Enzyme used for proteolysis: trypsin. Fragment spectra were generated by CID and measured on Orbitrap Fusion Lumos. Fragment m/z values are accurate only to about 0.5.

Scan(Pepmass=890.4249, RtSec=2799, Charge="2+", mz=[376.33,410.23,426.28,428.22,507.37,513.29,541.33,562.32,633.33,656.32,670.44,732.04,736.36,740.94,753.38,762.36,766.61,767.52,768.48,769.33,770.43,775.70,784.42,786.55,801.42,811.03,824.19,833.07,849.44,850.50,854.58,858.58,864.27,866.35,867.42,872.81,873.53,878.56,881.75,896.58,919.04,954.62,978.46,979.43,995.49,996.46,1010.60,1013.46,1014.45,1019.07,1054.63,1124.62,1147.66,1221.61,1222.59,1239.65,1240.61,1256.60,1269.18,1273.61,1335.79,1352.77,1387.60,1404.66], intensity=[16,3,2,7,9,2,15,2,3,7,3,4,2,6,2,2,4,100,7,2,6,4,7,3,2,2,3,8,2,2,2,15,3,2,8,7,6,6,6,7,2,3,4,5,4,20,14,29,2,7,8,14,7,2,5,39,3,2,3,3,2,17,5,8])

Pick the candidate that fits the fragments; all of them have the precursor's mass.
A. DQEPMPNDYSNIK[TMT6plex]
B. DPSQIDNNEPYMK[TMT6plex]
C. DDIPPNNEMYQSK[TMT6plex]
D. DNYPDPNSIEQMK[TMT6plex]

Answer: B

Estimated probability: 99%
Peak identities: 376.33 = y1; 410.23 = b4-H2O; 428.22 = b4; 507.37 = y2; 541.33 = b5; 656.32 = b6; 670.44 = y3; 740.94 = y10++; 753.38 = b7-NH3; 767.52 = y4; 768.48 = y4 M+1; 770.43 = b7; 784.42 = y11++; 833.07 = y12++; 866.35 = b8-H2O; 867.42 = b8-NH3; 878.56 = y5-H2O; 896.58 = y5; 995.49 = b9-H2O; 996.46 = b9-NH3; 1010.60 = y6; 1013.46 = b9; 1014.45 = b9 M+1; 1124.62 = y7; 1221.61 = y8-H2O; 1222.59 = y8-NH3; 1239.65 = y8; 1240.61 = y8 M+1; 1256.60 = b11-NH3; 1273.61 = b11; 1352.77 = y9; 1387.60 = b12-NH3; 1404.66 = b12